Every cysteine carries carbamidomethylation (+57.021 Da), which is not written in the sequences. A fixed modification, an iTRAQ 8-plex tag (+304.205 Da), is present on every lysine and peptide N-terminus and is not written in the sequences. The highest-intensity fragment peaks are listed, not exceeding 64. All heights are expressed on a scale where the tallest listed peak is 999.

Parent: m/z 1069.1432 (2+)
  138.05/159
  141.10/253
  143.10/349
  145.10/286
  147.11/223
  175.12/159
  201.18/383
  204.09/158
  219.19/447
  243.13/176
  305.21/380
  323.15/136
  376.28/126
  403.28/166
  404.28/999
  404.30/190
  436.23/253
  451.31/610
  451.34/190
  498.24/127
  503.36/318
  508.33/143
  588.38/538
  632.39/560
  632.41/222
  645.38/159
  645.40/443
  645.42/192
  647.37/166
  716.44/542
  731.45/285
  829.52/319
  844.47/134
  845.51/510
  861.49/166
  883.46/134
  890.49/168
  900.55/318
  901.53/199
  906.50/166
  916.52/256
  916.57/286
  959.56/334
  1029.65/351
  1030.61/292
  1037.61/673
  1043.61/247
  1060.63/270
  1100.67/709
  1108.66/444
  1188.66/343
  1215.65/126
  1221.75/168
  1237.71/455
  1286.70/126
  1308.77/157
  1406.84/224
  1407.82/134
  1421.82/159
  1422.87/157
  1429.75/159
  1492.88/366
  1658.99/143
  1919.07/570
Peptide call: VVEVNALAHALAGHK
Confidence in the match: 99%
Other possibilities: none
Modifications: only the fixed ones; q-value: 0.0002
Peak annotations: y1 (451.31) | y2 (588.38) | y3 (645.40) | y4 (716.44) | y5 (829.52) | y6 (900.55) | y7 (1037.61) | y8 (1108.66) | y9 (1221.75) | y11 (1406.84) | b1 (404.28) | b3 (632.39) | b4 (731.45) | b5 (845.51) | b8 (1100.67) | b9 (1237.71) | b10 (1308.77) | b11 (1421.82) | b12 (1492.88) | a1 (376.28) | precursor-NH3 2+ (1060.63) | cleaved tag (305.21)

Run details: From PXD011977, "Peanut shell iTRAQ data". Sample organism: Arachis hypogaea. Recorded for this sample: run type: fraction series; material: shell; extract: high-pH reversed-phase peptide fraction; itraq channels: mixed treatment conditions. Digestion enzyme: trypsin. The spectra were recorded on TripleTOF 5600.